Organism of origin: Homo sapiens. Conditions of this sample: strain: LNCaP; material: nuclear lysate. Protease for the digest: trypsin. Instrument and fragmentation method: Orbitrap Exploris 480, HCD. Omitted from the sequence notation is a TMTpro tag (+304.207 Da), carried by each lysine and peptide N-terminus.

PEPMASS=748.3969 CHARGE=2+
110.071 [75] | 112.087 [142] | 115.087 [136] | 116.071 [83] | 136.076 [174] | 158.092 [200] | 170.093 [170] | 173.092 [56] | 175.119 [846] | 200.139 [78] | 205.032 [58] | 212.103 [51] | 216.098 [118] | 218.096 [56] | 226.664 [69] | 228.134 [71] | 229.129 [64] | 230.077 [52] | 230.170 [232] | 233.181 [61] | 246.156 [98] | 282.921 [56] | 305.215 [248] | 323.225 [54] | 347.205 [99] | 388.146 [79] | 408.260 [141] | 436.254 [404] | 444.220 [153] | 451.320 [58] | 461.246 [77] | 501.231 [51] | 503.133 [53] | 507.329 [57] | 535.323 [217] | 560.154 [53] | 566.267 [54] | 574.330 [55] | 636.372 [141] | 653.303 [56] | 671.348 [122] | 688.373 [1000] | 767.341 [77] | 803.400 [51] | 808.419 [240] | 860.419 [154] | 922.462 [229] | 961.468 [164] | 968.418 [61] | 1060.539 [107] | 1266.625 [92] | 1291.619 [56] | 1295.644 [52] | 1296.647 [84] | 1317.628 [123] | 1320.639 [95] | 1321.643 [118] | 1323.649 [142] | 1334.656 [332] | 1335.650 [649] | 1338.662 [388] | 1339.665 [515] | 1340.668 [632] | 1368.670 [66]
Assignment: MVTGDNINTAR (0.99)
Formula: C55[13C]7H107N17[15N]2O21S; Mass error: +0.5 ppm; Share of listed intensity explained: 52%; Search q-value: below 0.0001; Precursor neutral mass: 1494.779 Da
Fragment matches:
175.119,y1
246.156,y2
347.205,y3
461.246,y4
574.330,y5
688.373,y6
803.400,y7
860.419,y8
961.468,y9
1060.539,y10
436.254,b1
535.323,b2
636.372,b3
808.419,b5
922.462,b6
158.092,y1-NH3
229.129,y2-NH3
444.220,y4-NH3
671.348,y6-NH3
408.260,a1
507.329,a2
173.092,internal-TA
200.139,internal-NI-CO
216.098,internal-NT
228.134,internal-NI
230.077,internal-DN
388.146,internal-TGDN
112.087,R-NH3 immonium
305.215,whole tag